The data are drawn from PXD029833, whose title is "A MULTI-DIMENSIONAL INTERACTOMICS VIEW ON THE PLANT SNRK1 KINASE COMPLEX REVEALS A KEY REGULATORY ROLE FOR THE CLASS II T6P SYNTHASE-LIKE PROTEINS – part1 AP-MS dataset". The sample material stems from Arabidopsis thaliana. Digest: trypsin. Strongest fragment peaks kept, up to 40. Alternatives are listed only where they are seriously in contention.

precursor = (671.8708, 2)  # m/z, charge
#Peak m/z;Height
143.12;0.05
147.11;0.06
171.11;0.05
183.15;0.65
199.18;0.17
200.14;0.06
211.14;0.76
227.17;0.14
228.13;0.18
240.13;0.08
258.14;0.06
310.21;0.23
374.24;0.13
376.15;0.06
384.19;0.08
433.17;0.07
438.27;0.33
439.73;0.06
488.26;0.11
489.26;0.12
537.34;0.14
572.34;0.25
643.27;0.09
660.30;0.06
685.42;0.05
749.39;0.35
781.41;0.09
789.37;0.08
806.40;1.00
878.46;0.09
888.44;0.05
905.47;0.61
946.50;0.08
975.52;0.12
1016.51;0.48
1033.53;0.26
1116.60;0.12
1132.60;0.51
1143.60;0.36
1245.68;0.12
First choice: PLVQVGPYDNLK
Confidence: near certain
PTMs: none | Calculated mass: 1341.7293 Da | Mass error: -1.6 ppm | Explained intensity: 75% | Bonds covered: 9 of 11 | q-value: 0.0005 | Residues whose order the peaks leave open: P7-Y8, N10-L11
Ion assignments:
147.11 → y1
183.15 → a2
200.14 → internal-VQ-CO
211.14 → b2
228.13 → internal-VQ
310.21 → b3
374.24 → y3
376.15 → internal-PYD
433.17 → internal-GPYD
438.27 → b4
489.26 → y4
537.34 → b5
749.39 → y6
789.37 → y7-NH3
806.40 → y7
888.44 → y8-NH3
905.47 → y8
1016.51 → y9-NH3
1033.53 → y9
1132.60 → y10
1245.68 → y11